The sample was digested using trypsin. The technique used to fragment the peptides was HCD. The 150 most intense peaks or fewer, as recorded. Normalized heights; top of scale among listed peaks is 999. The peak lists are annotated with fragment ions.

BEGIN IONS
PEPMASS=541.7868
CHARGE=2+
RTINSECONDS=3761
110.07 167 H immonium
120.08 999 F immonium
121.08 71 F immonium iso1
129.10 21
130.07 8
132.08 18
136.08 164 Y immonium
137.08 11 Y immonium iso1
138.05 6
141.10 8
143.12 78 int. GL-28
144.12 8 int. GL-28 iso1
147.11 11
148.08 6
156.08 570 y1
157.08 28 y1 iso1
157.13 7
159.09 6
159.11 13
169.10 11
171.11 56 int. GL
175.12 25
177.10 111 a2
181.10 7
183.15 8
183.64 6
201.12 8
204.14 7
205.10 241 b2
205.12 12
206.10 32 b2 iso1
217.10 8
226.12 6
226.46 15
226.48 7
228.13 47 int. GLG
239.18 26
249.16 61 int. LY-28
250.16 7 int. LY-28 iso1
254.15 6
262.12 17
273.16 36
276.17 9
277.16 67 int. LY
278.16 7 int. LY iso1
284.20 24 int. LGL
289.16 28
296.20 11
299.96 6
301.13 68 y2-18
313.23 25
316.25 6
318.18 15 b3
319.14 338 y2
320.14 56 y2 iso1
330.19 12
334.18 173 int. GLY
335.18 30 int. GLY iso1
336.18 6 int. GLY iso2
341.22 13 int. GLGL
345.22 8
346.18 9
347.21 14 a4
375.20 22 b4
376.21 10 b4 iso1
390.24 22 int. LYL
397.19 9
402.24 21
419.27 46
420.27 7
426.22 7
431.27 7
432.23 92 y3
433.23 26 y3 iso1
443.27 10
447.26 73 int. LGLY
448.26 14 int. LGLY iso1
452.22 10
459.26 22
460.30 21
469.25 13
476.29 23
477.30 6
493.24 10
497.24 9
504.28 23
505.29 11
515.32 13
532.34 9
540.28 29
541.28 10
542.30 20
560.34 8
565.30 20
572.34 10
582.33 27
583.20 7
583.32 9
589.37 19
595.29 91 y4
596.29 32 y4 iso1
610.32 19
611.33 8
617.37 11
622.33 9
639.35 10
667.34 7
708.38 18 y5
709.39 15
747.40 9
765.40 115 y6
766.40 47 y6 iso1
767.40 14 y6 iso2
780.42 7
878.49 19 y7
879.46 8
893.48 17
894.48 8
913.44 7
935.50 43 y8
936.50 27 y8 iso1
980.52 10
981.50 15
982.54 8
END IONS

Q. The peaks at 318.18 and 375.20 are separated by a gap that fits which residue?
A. Subtraction gives 57.02, which matches the residue mass of glycine (G) (57.02).

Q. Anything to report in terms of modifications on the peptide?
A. No reportable modification.

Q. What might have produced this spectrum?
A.
  FGLGLYLYH (prob. 99%)

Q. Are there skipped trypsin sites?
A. Count: 0.

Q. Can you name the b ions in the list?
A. b2, b3 and b4.

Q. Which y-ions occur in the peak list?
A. y1, y2, y3, y4, y5, y6, y7 and y8.